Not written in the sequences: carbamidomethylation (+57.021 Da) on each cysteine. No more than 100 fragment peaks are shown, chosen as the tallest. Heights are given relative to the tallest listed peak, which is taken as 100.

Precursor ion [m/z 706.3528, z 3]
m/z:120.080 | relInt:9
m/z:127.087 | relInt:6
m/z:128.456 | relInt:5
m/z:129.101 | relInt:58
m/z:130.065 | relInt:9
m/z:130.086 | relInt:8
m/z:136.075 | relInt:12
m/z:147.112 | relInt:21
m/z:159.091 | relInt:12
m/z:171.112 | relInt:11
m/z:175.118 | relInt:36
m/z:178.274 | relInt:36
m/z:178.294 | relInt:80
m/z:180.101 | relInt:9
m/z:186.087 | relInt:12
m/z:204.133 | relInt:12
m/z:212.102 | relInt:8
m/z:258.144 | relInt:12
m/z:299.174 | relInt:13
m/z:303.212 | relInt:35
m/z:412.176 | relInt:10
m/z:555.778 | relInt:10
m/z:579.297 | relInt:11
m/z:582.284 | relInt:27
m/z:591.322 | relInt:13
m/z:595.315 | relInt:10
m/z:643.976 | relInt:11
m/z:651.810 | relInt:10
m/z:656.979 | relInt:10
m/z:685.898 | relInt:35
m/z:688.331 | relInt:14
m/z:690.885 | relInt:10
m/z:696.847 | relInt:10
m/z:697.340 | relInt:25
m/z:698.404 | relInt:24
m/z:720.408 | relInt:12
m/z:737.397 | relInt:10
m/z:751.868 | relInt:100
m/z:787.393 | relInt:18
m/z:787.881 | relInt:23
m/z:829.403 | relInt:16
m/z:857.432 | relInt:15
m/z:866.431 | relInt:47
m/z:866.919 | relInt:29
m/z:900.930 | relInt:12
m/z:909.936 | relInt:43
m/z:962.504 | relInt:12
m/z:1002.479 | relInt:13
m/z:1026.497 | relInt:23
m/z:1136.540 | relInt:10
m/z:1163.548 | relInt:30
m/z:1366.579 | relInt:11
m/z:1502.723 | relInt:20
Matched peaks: [(175.118, "y1+ +R"), (303.212, "y2+ +K"), (595.315, "y4+ +YE"), (1026.497, "y8+"), (1163.548, "y9+ +H"), (582.284, "y9++"), (1502.723, "y12+ +PLE"), (751.868, "y12++"), (787.393, "y13++ +A"), (866.431, "y15++ +GT"), (909.936, "y16++ +S"), (1002.479, "y18++ +GQ"), (171.112, "b2+ +LG"), (299.174, "b3+ +Q"), (829.403, "y14-NH3++"), (857.432, "y15-H2O++"), (900.930, "y16-H2O++"), (186.087, "int(GQ)"), (258.144, "int(EK)"), (136.075, "imm. Y")]
Candidate: LGQSGTAPLEHCTAVYEKR
Assignment confidence: 0.99
Competing matches: none in contention
Mods: only the fixed ones | Chemical formula: C90H145N27O30S | Calculated monoisotopic mass: 2116.0371 Da | Precursor mass error: -0.3 ppm | Matched intensity: 47% | Bond coverage: 11 of 18 | Protein: Transketolase-like protein 2 (Tktl2, Q9D4D4) | Protein's organism: Mus musculus

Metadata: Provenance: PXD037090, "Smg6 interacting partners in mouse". The biological material was derived from Mus musculus. Sample conditions: material: chromatoid body from testis; genotype: Smg6 germ-cell conditional knockout (Ngn3-Cre); extract: DDX4 immunoprecipitation (chromatoid body isolation). Proteins were proteolysed with trypsin. Recorded with HCD fragmentation (instrument: LTQ Orbitrap Elite).